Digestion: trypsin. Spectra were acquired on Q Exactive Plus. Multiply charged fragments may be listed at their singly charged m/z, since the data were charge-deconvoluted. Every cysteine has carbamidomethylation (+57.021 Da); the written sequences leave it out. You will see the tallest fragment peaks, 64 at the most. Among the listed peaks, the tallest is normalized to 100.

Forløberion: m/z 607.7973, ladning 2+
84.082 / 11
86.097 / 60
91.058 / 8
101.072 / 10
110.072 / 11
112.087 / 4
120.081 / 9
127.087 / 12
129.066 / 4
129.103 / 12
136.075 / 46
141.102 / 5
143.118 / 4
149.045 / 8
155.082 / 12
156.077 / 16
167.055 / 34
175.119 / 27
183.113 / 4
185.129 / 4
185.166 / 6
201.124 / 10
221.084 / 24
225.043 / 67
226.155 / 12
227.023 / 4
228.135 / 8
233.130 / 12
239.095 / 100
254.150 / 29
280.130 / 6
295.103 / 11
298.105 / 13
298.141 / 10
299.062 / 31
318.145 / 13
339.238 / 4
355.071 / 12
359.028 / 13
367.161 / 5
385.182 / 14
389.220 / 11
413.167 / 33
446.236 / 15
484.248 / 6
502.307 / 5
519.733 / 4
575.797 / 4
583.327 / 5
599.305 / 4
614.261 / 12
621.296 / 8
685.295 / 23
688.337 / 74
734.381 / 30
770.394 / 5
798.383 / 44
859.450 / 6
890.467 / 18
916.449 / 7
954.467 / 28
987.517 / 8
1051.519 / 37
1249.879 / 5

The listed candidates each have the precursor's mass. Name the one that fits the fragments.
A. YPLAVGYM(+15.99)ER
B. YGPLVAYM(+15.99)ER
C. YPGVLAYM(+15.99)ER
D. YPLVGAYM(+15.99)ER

C, that is, YPGVLAYM(+15.99)ER.

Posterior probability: 99%
Matched peaks: 86.097 is immonium L/I | 112.087 is immonium R-NH3 | 136.075 is immonium Y | 175.119 is y1 | 233.130 is a2 | 254.150 is internal PGV | 318.145 is b3 | 575.797 is precursor-CH4SO²⁺ | 583.327 is b6-H2O | 614.261 is y4 | 621.296 is y5-CH4SO | 685.295 is y5 | 734.381 is y6-CH4SO | 798.383 is y6 | 890.467 is y8-CH4SO | 954.467 is y8 | 1051.519 is y9